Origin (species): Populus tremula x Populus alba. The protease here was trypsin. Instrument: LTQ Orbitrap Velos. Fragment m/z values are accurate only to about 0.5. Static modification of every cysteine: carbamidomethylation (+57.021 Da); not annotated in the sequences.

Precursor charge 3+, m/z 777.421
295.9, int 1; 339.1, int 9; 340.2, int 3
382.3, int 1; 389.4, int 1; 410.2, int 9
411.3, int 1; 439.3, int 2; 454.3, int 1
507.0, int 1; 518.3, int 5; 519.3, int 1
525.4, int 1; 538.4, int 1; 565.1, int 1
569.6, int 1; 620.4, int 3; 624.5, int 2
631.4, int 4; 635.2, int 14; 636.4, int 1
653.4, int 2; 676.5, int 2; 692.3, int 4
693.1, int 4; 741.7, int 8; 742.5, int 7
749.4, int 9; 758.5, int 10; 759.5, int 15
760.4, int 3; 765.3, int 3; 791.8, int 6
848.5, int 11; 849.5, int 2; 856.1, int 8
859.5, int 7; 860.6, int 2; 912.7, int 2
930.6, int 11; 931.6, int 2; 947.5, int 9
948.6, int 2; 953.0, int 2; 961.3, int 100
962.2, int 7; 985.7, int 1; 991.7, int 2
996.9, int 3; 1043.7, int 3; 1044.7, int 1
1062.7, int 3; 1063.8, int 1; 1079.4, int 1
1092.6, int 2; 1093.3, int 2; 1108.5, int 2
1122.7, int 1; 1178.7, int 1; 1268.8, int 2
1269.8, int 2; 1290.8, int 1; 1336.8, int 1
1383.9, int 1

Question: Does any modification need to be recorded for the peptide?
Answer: Yes, the peptide has cyclisation to pyroglutamate on the N-terminus.

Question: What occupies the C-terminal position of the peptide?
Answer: K = lysine.

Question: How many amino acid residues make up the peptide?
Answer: Residues: 21.

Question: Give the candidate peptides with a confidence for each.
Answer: [Gln->pyro-Glu]-QLNAPLEVVDPQIADIIELEK
Est. probability: 99%

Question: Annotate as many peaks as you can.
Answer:
mz,ion
961.3,y17++
635.2,y11++
848.5,b8
930.6,y8
339.1,b3
410.2,b4
749.4,b7
947.5,b9
856.1,y15++
859.5,y7
791.8,y14++
518.3,y4
631.4,y5
1062.7,b10
620.4,b6
1043.7,y9
996.9,y18++
1268.8,y11
948.6,b9 M+1
931.6,y8 M+1
912.7,y16++
849.5,b8 M+1
1269.8,y11 M+1
860.6,y7 M+1
1044.7,y9 M+1
519.3,y4 M+1
411.3,b4 M+1
1063.8,b10 M+1

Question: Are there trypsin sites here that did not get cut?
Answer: Count: 0.

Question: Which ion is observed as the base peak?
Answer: That peak, m/z 961.3, is y17++: the last 17 residues (PLEVVDPQIADIIELEK), charge 2+.